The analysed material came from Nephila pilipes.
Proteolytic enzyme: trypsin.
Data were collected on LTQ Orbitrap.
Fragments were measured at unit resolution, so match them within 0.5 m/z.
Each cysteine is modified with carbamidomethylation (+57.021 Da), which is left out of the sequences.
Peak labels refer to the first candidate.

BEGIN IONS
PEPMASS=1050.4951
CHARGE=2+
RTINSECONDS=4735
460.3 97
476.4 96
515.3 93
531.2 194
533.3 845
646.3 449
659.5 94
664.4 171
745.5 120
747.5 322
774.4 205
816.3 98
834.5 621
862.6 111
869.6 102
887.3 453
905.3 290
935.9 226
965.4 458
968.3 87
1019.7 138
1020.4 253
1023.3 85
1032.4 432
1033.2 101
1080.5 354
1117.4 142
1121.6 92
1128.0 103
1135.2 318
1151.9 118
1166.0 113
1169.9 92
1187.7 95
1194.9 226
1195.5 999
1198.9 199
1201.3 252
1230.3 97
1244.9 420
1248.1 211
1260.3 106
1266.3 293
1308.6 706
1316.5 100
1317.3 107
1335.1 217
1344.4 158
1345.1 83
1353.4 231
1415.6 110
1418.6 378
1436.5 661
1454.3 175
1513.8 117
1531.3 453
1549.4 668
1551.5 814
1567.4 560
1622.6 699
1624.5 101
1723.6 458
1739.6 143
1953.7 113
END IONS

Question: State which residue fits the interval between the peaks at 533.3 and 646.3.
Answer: Observed 113.0, residue mass 113.1, matched to leucine or isoleucine (L/I).

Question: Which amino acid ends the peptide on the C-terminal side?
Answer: Lysine (K)

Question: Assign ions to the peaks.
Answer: 1195.5 [y11] | 533.3 [y5] | 1551.5 [y14] | 1308.6 [y12] | 1622.6 [y15] | 1436.5 [y13] | 834.5 [y8] | 1567.4 [b15] | 1723.6 [y16] | 965.4 [y9] | 887.3 [b9-H2O] | 646.3 [y6] | 1080.5 [y10] | 747.5 [y7] | 1135.2 [b11] | 1266.3 [b12] | 905.3 [b9] | 1020.4 [b10] | 1353.4 [b13] | 935.9 [y17++] | 774.4 [b8-H2O] | 531.2 [b6-H2O] | 1454.3 [b14] | 664.4 [b7] | 1739.6 [b17] | 1117.4 [b11-H2O] | 1953.7 [b19] | 862.6 [y16++] | 1624.5 [b16] | 816.3 [y8-H2O] | 460.3 [b5-H2O] | 476.4 [y4] | 515.3 [y5-H2O]

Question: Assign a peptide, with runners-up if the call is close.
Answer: TGAFTADQLDDMSTIGDTLK
Probability: 99%

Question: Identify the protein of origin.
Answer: Major ampullate spidroin 1A variant 1 (MaSp1A1, A0A8X6QZS4), residues 49 to 68.

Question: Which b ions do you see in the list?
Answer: b7, b9, b10, b11, b12, b13, b14, b15, b16, b17 and b19.

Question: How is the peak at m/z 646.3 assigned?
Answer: m/z 646.3 is assigned as y6, that is, the last 6 residues (IGDTLK), charge 1+.

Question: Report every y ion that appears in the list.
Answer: y4, y5, y6, y7, y8, y9, y10, y11, y12, y13, y14, y15, y16 and y17.